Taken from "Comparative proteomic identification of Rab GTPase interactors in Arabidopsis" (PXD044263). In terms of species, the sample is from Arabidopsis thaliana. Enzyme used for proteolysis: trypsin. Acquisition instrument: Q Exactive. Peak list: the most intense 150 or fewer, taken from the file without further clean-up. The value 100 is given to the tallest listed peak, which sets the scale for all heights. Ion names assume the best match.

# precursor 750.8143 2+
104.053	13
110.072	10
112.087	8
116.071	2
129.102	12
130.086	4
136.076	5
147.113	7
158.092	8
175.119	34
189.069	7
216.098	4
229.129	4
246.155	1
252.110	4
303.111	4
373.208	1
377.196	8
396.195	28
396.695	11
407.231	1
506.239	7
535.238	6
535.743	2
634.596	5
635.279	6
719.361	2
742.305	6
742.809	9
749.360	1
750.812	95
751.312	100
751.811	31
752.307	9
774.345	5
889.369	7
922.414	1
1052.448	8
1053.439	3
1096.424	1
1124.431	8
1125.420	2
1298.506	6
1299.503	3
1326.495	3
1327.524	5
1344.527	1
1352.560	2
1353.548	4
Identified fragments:
175.12  y1 +R
246.16  y2 +A
377.20  y3 +M
506.24  y4 +E
635.28  y5 +E
396.20  y6(2+) +R
535.24  y8(2+) +YD
189.07  b2 +MG
303.11  b3 +N
1124.43  b9
1326.50  b11 +MA
158.09  y1-NH3
229.13  y2-NH3
774.35  y6-NH3
1052.45  y8-NH3
1352.56  y11-NH3
1298.51  a11
742.31  precursor-NH3(2+)
750.81  precursor(2+)
104.05  Imm-M
112.09  Imm-R-NH3
136.08  Imm-Y
396.70  y6(2+) isotope
535.74  y8(2+) isotope
742.81  precursor-NH3(2+) isotope
751.31  precursor(2+) isotope
751.81  precursor(2+) 2nd isotope
752.31  precursor(2+) 3rd isotope
1299.50  a11 isotope
Likeliest peptide: MGNEYDREEMAR
Confidence: 99%
Elemental formula: C59H93N19O23S2; Calculated mass: 1499.6133 Da; Intensity explained: 85%; Precursor neutral mass: 1499.614 Da